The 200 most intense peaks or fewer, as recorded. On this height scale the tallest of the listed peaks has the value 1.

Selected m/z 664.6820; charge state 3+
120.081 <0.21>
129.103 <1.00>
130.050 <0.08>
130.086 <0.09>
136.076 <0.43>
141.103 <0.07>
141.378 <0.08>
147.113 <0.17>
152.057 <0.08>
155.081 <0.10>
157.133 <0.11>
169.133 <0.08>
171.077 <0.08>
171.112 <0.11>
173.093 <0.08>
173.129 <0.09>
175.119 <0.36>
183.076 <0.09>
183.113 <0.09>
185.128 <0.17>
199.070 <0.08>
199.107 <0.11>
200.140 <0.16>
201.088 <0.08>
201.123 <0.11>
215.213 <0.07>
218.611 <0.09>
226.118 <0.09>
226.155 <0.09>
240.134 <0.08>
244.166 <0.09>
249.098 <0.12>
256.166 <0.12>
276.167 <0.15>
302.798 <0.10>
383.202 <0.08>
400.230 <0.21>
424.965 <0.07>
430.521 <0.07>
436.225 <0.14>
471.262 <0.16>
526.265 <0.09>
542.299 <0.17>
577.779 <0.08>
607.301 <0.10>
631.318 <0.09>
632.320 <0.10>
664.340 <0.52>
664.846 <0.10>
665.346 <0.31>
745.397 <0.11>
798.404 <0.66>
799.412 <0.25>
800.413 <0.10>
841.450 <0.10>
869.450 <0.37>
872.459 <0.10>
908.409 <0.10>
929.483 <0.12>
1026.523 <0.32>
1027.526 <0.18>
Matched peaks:
- 175.119: y1 +R
- 400.230: y4 +PGA
- 471.262: y5 +A
- 542.299: y6 +A
- 929.483: y10
- 1026.523: y11 +P
- 798.404: b8
- 869.450: b9 +A
- 383.202: y4-NH3
- 841.450: a9
- 226.118: internal APG
- 240.134: internal AAP
- 799.412: b8 isotope
- 800.413: b8 2nd isotope
- 1027.526: y11 isotope
Possible sequences:
#1 LRVAGEGDAPPTGTQAAPGAR - 0.90
Molecular formula: C83H138N28O29 | Theoretical neutral mass: 1991.0185 Da | Mass error: +2.9 ppm | Backbone bonds with an ion: 8 of 20 | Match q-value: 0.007 | Protein match: DnaJ homolog 1, mitochondrial (NFIA_086990, A1DH86) | Observed mass: 1991.024 Da | Residues the ladder does not order: L1-D8, T12-Q15, P18-A20

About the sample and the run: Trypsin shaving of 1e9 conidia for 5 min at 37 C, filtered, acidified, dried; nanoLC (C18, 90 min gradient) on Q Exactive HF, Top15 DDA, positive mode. Enzymatic digestion was performed using trypsin. Which instrument? Q Exactive HF.